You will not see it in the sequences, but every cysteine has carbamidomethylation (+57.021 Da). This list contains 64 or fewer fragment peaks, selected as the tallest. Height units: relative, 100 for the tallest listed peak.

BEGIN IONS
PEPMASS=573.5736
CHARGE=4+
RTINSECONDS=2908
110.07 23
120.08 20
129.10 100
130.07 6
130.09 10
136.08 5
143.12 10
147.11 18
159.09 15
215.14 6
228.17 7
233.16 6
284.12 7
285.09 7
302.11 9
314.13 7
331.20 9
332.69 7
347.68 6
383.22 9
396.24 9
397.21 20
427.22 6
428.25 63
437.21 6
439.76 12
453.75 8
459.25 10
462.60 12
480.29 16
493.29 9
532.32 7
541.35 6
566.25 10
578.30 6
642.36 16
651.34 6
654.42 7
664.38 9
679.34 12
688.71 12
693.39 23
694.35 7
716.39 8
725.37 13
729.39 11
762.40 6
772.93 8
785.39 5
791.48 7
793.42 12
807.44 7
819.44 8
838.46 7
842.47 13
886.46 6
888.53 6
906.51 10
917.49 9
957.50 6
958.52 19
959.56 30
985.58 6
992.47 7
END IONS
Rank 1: VKLEGHELPSELPAHLLPPSK, probability 0.99
Modified residues: none | Monoisotopic mass: 2290.2685 Da | Mass error: -1.4 ppm | Cleavages seen: 10 of 20 | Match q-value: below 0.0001 | Protein: EH domain-containing protein 3 (Ehd3, Q9QXY6) | Position in protein: 510-530 | Protein's organism: Mus musculus | Observed mass: 2290.265 Da
Matched peaks:
- H immonium, 110.07
- y1-H2O, 129.10
- y1-NH3, 130.09
- y1, 147.11
- b2, 228.17
- int(PSE), 314.13
- y3, 331.20
- b6^2, 332.69
- y7^2, 396.24
- b7^2, 397.21
- int(ELPS), 427.22
- y4, 428.25
- b8^2, 453.75
- y13^3, 462.60
- y9^2, 480.29
- int(PAHLL), 532.32
- y6, 654.42
- b6, 664.38
- y19^3, 688.71
- y13^2, 693.39
- y7, 791.48
- b7, 793.42
- b15^2, 819.44
- b8, 906.51
- y9, 959.56

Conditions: The study covers Homo sapiens and Mus musculus. Proteolytic enzyme: trypsin. These are HCD spectra.